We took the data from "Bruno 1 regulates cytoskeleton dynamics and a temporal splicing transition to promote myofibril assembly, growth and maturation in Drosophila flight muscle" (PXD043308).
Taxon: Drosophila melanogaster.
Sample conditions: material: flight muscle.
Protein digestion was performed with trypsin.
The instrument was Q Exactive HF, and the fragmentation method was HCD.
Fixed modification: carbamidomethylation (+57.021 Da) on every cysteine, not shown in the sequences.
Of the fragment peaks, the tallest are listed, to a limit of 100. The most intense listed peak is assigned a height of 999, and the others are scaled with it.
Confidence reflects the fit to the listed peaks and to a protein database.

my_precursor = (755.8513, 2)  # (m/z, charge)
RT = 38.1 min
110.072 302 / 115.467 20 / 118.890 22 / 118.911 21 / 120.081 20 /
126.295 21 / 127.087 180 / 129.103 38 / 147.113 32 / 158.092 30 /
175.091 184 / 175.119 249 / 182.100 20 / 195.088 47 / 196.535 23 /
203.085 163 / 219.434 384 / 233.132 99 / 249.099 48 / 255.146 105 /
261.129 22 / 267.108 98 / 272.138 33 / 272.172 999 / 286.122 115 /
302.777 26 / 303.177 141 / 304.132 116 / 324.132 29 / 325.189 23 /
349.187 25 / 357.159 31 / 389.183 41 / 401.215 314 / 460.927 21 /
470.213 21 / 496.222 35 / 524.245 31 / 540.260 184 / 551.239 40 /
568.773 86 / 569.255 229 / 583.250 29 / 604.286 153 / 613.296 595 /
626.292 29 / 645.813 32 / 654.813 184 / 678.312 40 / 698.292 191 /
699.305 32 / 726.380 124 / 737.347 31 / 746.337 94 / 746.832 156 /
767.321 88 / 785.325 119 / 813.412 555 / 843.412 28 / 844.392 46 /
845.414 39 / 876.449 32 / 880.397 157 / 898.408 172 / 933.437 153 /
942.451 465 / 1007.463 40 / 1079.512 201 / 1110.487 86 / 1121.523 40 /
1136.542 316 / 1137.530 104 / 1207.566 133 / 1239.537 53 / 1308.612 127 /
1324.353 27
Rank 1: AMTAGHESLPDEPR
Reliability: confident, 99%
Molecular formula: C62H99N19O23S
Monoisotopic mass: 1509.6882 Da
Error: -0.1 ppm
Intensity explained: 76%
Backbone bonds with an ion: 11 of 13
Source protein: Titin (sls, Q9I7U4)
Species: Drosophila melanogaster
Observed mass: 1509.688 Da
Peaks accounted for:
110.072 → immonium H
158.092 → y1-NH3
175.091 → a2
175.119 → y1
195.088 → internal GH
203.085 → b2
249.099 → internal HE-H2O
255.146 → y2-NH3
267.108 → internal HE
272.172 → y2
286.122 → b3-H2O
304.132 → b3
324.132 → internal GHE
357.159 → b4-H2O
401.215 → y3
540.260 → y9^2
551.239 → b6-H2O
568.773 → y10^2
569.255 → b6
604.286 → y11^2
613.296 → y5
645.813 → y12-H2O^2
654.813 → y12^2
698.292 → b7
726.380 → y6
767.321 → b8-H2O
785.325 → b8
813.412 → y7
880.397 → b9-H2O
898.408 → b9
942.451 → y8
1079.512 → y9
1110.487 → b11
1136.542 → y10
1207.566 → y11
1239.537 → b12
1308.612 → y12